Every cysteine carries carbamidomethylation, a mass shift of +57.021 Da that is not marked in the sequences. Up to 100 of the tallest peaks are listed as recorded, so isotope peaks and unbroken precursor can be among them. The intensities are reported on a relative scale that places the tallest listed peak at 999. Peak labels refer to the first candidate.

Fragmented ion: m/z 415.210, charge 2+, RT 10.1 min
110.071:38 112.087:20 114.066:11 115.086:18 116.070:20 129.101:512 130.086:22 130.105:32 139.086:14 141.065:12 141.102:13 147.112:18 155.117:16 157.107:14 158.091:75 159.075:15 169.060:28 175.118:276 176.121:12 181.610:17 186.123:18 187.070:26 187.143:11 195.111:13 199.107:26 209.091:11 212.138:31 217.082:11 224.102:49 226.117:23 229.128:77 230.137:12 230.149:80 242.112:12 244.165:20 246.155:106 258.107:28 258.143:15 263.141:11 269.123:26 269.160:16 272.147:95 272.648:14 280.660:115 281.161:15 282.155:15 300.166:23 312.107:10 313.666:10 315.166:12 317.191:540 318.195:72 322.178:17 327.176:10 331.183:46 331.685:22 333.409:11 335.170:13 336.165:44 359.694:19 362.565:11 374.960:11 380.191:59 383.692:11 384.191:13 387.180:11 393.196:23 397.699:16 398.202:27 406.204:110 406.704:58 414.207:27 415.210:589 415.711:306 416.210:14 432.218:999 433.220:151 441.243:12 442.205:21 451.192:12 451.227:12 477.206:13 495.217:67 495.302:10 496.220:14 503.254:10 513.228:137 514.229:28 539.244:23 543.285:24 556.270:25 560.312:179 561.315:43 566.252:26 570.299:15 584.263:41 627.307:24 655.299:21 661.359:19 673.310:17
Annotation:
175.118 y_1
246.155 y_2
317.191 y_3
432.218 y_4
560.312 y_5
280.660 y_5^2
661.359 y_6
331.183 y_6^2
359.694 y_7^2
169.060 b_2
398.202 b_4
513.228 b_5
584.263 b_6
655.299 b_7
157.107 y_1-H2O
158.091 y_1-NH3
229.128 y_2-NH3
300.166 y_3-NH3
414.207 y_4-H2O
543.285 y_5-NH3
272.147 y_5-NH3^2
322.178 y_6-H2O^2
380.191 b_4-H2O
495.217 b_5-H2O
566.252 b_6-H2O
141.065 a_2
242.112 a_3
556.270 a_6
627.307 a_7
406.204 prec-H2O^2
415.210 prec^2
159.075 GT internal
187.070 DA internal
212.138 TK-H2O internal
230.149 TK internal
258.107 DAA internal
315.166 KDA internal
416.210 TKDA internal
112.087 R-NH3 immonium
176.121 y_1 M+1
272.648 y_5-NH3^2 M+1
281.161 y_5^2 M+1
318.195 y_3 M+1
331.685 y_6^2 M+1
406.704 prec-H2O^2 M+1
415.711 prec^2 M+1
433.220 y_4 M+1
496.220 b_5-H2O M+1
514.229 b_5 M+1
561.315 y_5 M+1
Best match: [-17.0265]-QGTKDAAR
Chance of being right: 99%
Monoisotopic mass: 828.4090 Da; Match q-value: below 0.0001; Observed mass: 828.405 Da

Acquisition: enzyme=trypsin. Which instrument and fragmentation? Orbitrap Fusion Lumos and HCD.